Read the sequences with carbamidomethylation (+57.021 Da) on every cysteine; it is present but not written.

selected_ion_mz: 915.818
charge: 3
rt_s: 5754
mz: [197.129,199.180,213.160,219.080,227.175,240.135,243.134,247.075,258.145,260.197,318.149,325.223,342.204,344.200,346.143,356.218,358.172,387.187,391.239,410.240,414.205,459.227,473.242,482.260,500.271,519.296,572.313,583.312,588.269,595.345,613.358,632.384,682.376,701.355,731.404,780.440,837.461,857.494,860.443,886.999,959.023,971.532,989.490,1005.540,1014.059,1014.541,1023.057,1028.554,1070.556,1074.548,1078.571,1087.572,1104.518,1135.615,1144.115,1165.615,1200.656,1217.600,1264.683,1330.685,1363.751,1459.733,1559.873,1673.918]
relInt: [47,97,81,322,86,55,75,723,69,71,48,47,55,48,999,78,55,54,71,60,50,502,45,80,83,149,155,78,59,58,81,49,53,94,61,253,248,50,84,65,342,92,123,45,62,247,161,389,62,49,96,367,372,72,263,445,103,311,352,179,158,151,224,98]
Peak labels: 260.20 y2 +LK; 391.24 y3 +M; 519.30 y5 +GA; 632.38 y6 +I; 857.49 y8 +PQ; 971.53 y10 +GG; 1028.55 y11 +G; 1165.62 y12 +H; 583.31 y12++; 1264.68 y13 +V; 1363.75 y14 +V; 682.38 y14++; 1559.87 y16 +PV; 780.44 y16++; 1673.92 y17 +N; 837.46 y17++; 887.00 y18++ +V; 959.02 y20++ +SG; 1023.06 y21++ +Q; 1087.57 y22++ +E; 1144.12 y23++ +L; 1200.66 y24++ +L; 247.08 b2 +DM; 346.14 b3 +V; 459.23 b4 +L; 572.31 b5 +L; 701.36 b6 +E; 1014.54 y21-NH3++; 1078.57 y22-H2O++; 219.08 a2; 318.15 a3; 197.13 int(PV); 199.18 int(LL-CO); 213.16 int(VL); 227.18 int(LL); 243.13 int(LE); 344.20 int(MVL); 356.22 int(LLE); 358.17 int(SGVN); 410.24 int(VNPV)
ID: DMVLLEQSGVNPVVVHGGGPQIGAMLK
Probability correct: 99%
Calculated mass: 2744.4353 Da
Matched intensity: 77%
Bond coverage: 19 of 26
Stretches of unproven order: D1-M2, S8-G9, P12-V13, P20-Q21, G23-A24, L26-K27
Apparently also in the isolation window: LGSIELLDEETEAALAR, 2+, precursor 915.48. Ions: 258.15 b3; 500.27 b5; 613.36 b6; 731.40 y7; 860.44 y8; 989.49 y9; 1104.52 y10; 1217.60 y11; 1330.69 y12; 1459.73 y13

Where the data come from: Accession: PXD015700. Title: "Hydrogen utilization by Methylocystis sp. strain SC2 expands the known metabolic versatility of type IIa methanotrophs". Taxonomy: Methylocystis hydrogenophila. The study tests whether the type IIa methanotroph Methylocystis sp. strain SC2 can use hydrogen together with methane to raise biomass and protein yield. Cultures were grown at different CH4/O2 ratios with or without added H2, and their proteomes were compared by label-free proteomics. Recorded for this sample: strain: SC2; material: cells. The protease here was trypsin. Measurements were performed with Q Exactive as the instrument.